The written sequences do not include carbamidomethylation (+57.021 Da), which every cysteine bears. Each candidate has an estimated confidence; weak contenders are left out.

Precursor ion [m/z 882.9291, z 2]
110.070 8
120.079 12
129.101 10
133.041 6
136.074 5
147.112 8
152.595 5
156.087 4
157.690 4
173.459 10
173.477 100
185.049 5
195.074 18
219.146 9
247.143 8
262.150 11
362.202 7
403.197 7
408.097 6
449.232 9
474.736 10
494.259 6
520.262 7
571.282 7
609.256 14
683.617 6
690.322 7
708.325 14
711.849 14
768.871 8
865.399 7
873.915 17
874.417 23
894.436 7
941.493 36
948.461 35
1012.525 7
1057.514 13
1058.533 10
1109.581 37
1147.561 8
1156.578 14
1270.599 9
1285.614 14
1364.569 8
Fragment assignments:
110.070  immonium H
120.079  immonium F
129.101  y1-H2O
136.074  immonium Y
147.112  y1
362.202  y4
449.232  y5
520.262  y10-H2O(2+)
609.256  b5
690.322  b6-H2O
708.325  b6
711.849  y13(2+)
768.871  y14(2+)
873.915  precursor-H2O(2+)
874.417  precursor-NH3(2+)
1057.514  y10
1156.578  y11
Possible peptides:
1) EVNHEVYNFLASSGAK (strong)
Modified residues: none | Calculated monoisotopic mass: 1763.8479 Da | Intensity explained: 32% | Backbone bonds with an ion: 7 of 15 | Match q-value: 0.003 | Precursor neutral mass: 1763.844 Da | Stretches of unproven order: E1-V2, H4-E5, Y7-A11, S13-A15

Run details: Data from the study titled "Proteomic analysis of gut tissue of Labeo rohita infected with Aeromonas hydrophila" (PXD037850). The specimen is from Labeo rohita. Sample conditions: material: intestine tissue; treatment: vehicle (PBS injection); time: 48 hours post infection. Digestion protease: trypsin. MS instrument: Orbitrap Fusion | fragmentation: HCD.